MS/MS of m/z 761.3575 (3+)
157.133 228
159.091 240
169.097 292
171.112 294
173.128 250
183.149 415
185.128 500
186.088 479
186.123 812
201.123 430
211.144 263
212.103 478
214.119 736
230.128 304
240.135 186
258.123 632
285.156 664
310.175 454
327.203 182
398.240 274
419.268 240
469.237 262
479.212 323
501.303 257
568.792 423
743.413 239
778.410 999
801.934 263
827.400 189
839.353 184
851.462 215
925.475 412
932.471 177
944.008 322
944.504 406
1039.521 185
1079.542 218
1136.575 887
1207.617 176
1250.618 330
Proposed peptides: {"WALPGPMTM[Oxidation]IDTLYDNHYK": "35%", "WALPGPM[Oxidation]TMIDTLYDNHYK": "20%"}
Precursor neutral mass: 2281.051 Da
Matched peaks under the best match:
| m/z | ion |
|---|---|
| 310.175 | y2 |
| 839.353 | y6 |
| 258.123 | b2 |
| 230.128 | a2 |
| 159.091 | imm(W) |

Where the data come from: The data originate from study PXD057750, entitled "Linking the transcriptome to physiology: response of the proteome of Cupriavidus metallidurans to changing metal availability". The sample originates from Cupriavidus metallidurans CH34. For digestion, trypsin was used. The instrument was Orbitrap Exploris 480, and the fragmentation method was HCD.